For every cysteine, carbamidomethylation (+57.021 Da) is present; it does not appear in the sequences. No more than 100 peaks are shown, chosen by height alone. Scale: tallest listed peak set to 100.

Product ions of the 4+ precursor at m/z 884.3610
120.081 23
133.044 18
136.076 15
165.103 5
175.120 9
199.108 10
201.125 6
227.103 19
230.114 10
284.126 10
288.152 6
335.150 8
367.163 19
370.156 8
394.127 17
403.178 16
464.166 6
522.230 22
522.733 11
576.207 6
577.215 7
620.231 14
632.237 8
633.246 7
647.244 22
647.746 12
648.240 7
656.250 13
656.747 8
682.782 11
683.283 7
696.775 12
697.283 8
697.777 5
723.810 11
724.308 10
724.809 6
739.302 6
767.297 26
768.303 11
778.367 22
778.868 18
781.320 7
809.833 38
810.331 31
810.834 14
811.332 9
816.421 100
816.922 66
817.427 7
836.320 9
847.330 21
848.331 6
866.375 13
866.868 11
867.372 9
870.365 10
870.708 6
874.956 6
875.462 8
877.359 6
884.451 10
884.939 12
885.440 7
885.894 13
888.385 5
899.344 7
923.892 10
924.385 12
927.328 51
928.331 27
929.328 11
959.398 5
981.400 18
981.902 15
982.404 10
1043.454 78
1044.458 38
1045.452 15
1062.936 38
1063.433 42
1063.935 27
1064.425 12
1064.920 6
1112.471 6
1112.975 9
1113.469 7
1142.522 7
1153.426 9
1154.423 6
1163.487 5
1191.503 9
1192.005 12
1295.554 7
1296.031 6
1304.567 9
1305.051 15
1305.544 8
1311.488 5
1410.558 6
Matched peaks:
175.12	y1
335.15	y2
632.24	y4
847.33	y6
1043.45	y8
522.23	y8 2+
1142.52	y9
723.81	y12 2+
781.32	y13 2+
809.83	y14 2+
866.38	y15 2+
923.89	y16 2+
981.40	y17 2+
1062.94	y18 2+
1112.47	y19 2+
1191.50	y21 2+
1304.57	y23 2+
288.15	b2
403.18	b3
620.23	b5
767.30	b6
927.33	b7
464.17	b7 2+
1153.43	b9
577.22	b9 2+
1311.49	b11
656.25	b11 2+
1410.56	b12
1295.55	y23-H2O 2+
1296.03	y23-NH3 2+
647.24	b11-H2O 2+
696.78	b12-H2O 2+
836.32	b14-NH3 2+
739.30	a6
199.11	int PE-CO
201.13	int TV
227.10	int PE
284.13	int PEG
394.13	int YDD
120.08	imm F
133.04	imm C(cam)
136.08	imm Y
522.73	y8 2+ isotope
647.75	b11-H2O 2+ isotope
656.75	b11 2+ isotope
697.28	b12-H2O 2+ isotope
724.31	y12 2+ isotope
724.81	y12 2+ 2nd isotope
768.30	b6 isotope
810.33	y14 2+ isotope
810.83	y14 2+ 2nd isotope
811.33	y14 2+ 3rd isotope
848.33	y6 isotope
924.39	y16 2+ isotope
928.33	b7 isotope
929.33	b7 2nd isotope
981.90	y17 2+ isotope
982.40	y17 2+ 2nd isotope
1044.46	y8 isotope
1045.45	y8 2nd isotope
1063.43	y18 2+ isotope
1063.94	y18 2+ 2nd isotope
1112.98	y19 2+ isotope
1113.47	y19 2+ 2nd isotope
1154.42	b9 isotope
1192.01	y21 2+ isotope
What it could be:
  RMDGCFCPEGTVYDDIGDSGCVPVSQCHCR: 99%
Mods: only the fixed ones; Monoisotopic mass: 3533.3985 Da; Intensity explained: 69%; Bonds covered: 20 of 29; Protein match: Mucin-2 (MUC2, Q02817); Position in protein: 325-354; Species: Homo sapiens; Residues the ladder does not order: R1-M2, G4-C5, P8-E9, G10-T11, S19-C21, P23-V24, S25-Q26, C27-H28

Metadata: The sample was taken from Homo sapiens. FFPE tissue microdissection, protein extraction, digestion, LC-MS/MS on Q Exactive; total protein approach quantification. The sample: material: colorectal tissue, microdissected cells (FFPE); clinical group: adenoma. MS2 fragmentation method: HCD.